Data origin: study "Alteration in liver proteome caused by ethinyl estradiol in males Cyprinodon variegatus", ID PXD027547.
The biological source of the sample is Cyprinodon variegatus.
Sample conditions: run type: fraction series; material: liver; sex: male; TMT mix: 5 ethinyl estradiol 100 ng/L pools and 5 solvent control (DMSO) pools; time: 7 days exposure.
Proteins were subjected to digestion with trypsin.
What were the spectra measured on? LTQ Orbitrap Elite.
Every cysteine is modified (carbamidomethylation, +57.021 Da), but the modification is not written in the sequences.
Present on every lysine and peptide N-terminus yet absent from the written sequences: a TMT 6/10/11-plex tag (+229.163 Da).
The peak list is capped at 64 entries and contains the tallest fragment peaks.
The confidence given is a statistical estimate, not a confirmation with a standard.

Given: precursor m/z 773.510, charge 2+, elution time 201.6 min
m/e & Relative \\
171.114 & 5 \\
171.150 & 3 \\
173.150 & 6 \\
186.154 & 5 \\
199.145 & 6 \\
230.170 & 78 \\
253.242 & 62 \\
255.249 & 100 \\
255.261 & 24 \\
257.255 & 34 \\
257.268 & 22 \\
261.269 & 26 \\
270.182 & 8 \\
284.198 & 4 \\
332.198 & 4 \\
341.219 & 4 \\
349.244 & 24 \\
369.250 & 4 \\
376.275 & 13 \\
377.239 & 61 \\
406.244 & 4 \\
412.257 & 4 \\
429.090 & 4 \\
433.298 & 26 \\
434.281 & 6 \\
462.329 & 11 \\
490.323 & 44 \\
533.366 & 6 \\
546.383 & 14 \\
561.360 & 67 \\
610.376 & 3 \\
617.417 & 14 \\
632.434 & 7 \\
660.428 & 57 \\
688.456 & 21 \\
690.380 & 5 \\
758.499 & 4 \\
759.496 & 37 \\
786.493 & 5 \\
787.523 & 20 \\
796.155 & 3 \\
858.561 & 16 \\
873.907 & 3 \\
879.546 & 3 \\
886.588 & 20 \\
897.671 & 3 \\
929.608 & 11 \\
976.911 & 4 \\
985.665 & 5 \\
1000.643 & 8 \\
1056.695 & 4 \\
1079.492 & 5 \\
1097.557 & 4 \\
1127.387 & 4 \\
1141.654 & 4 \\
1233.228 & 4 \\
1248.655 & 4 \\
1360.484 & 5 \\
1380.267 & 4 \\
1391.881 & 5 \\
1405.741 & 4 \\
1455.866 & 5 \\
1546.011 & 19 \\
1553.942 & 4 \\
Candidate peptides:
#1 FLAVVVAALGK	confident, 99%
Elemental formula: C69[13C]8H130N14[15N]2O16 | Calculated mass: 1545.0060 Da | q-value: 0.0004 | Neutral mass: 1545.005 Da | Stretches of unproven order: none
Ions assigned: internal-AV = 171.114; internal-VV-CO = 171.150; internal-VV = 199.145; cleaved tag = 230.170; internal-AVV = 270.182; internal-LAV = 284.198; internal-VVAA = 341.219; a1 = 349.244; internal-AVVV = 369.250; y1 = 376.275; b1 = 377.239; y2 = 433.298; a2 = 462.329; b2 = 490.323; a3 = 533.366; y3 = 546.383; b3 = 561.360; y4 = 617.417; a4 = 632.434; b4 = 660.428; y5 = 688.456; b5 = 759.496; y6 = 787.523; b6 = 858.561; y7 = 886.588; b7 = 929.608; y8 = 985.665; b8 = 1000.643; y9 = 1056.695; prec = 1546.011